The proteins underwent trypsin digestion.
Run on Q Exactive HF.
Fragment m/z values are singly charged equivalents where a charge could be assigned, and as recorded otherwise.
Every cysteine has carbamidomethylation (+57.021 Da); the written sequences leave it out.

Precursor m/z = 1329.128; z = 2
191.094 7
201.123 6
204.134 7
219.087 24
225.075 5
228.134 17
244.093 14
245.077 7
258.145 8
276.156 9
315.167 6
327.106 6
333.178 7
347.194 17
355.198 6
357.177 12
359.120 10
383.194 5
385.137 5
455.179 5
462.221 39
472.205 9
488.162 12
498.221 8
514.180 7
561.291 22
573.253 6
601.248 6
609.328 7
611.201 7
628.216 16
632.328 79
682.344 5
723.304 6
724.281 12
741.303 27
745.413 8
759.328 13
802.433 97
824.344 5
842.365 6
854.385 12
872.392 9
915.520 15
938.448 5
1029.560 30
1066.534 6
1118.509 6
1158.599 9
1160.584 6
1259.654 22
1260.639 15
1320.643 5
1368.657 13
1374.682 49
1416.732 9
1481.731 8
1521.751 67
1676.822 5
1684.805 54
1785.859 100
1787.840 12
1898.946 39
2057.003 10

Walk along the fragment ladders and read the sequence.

Given a precursor m/z of 1329.128 and a charge of 2+, the neutral mass equals 2656.241 Da.

y ladder from the C-terminus, baseline water + proton = 19.018:
y2 276.156: +257.138 = a gap, perhaps E + K, or R + T
y3 347.194: +71.038 = A
y4 462.221: +115.027 = D
y5 561.291: +99.070 = V
y6 632.328: +71.037 = A
y7 745.413: +113.085 = L/I
y8 802.433: +57.020 = G
y9 915.520: +113.087 = L/I
y10 1029.560: +114.040 = N
y11 1158.599: +129.039 = E
y12 1259.654: +101.055 = T
y13 1374.682: +115.028 = D
y14 1521.751: +147.069 = F
y15 1684.805: +163.054 = Y
y16 1785.859: +101.054 = T
y17 1898.946: +113.087 = L/I
y19 2057.003: +158.057 = a gap, perhaps A + S, or G + T
Subtract the last y ion from the whole peptide (MH+): 600.25 = a gap that this step does not resolve

Reading the b ions from the N-terminus, with a proton (1.007) as the start:
b2 228.134: +227.127 = a gap, perhaps A + R, or L/I + N, or Q + V
b3 357.177: +129.043 = E
b4 472.205: +115.028 = D
b5 601.248: +129.043 = E

Together the steps give [227.127]EDE[158.057]LTYFDTENLGLAVDA[257.138], with each open stretch written as its mass. L stands for leucine or isoleucine, which have the same mass.

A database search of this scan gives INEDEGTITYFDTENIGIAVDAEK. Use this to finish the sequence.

The gap of 227.127 is IN, calculated 227.127.
The gap of 158.057 is GT, calculated 158.069.
The gap of 257.138 is EK, calculated 257.138.
Total: 2656.239 Da calculated, 2656.241 Da from the precursor.

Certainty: 0.99
Labelled peaks:
228.134  b(2)
244.093  internal NE
245.077  internal ED
258.145  y(2)-H2O
276.156  y(2)
347.194  y(3)
357.177  b(3)
359.120  internal NED
455.179  b(4)-NH3
462.221  y(4)
472.205  b(4)
488.162  internal NEDE
561.291  y(5)
573.253  a(5)
601.248  b(5)
632.328  y(6)
741.303  b(7)-H2O
745.413  y(7)
802.433  y(8)
854.385  b(8)-H2O
915.520  y(9)
1029.560  y(10)
1118.509  b(10)-H2O
1158.599  y(11)
1259.654  y(12)
1374.682  y(13)
1521.751  y(14)
1684.805  y(15)
1785.859  y(16)
1898.946  y(17)
2057.003  y(19)